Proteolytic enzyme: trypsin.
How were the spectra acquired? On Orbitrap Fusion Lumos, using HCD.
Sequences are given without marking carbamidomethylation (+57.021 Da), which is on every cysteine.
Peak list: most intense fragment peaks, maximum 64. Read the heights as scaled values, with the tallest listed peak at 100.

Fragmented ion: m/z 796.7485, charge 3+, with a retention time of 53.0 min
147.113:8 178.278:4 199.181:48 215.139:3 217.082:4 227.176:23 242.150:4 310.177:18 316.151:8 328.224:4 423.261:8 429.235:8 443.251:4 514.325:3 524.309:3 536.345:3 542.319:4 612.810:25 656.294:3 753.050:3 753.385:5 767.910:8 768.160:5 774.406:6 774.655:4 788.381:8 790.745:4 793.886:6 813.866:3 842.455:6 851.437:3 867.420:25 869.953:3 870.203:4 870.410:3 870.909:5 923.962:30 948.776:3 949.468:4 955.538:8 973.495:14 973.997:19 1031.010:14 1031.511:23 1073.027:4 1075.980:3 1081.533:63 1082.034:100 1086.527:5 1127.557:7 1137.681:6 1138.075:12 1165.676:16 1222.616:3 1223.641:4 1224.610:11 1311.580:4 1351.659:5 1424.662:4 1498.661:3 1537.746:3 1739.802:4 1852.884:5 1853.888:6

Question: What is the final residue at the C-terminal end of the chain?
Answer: Lysine [K].

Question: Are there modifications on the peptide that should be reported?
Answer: Negative.

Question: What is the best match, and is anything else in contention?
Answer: ILTDVLFCYARENEQLLYK - near certain, 99%

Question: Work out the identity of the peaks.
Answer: 147.113 y(1), 310.177 y(2), 423.261 y(3), 536.345 y(4), 793.886 y(12)²⁺, 867.420 y(13)²⁺, 923.962 y(14)²⁺, 973.495 y(15)²⁺, 1031.010 y(16)²⁺, 1081.533 y(17)²⁺, 1138.075 y(18)²⁺, 227.176 b(2), 328.224 b(3), 443.251 b(4), 542.319 b(5), 1852.884 b(15), 1073.027 y(17)-NH3²⁺, 524.309 b(5)-H2O, 1031.511 b(17)-NH3²⁺, 199.181 a(2), 514.325 a(5), 790.745 parent-H2O³⁺, 215.139 int(LT), 217.082 int(TD), 242.150 int(QL), 316.151 int(TDV), 429.235 int(LTDV), 973.997 y(15)²⁺+i, 1082.034 y(17)²⁺+i, 1853.888 b(15)+i
Another precursor seems to contribute: LRCLLADLPLPPELPGGDDLSK (3+), giving 788.381 y(8), 842.455 b(7), 955.538 b(8), 1127.557 y(11), 1165.676 b(10), 1224.610 y(12)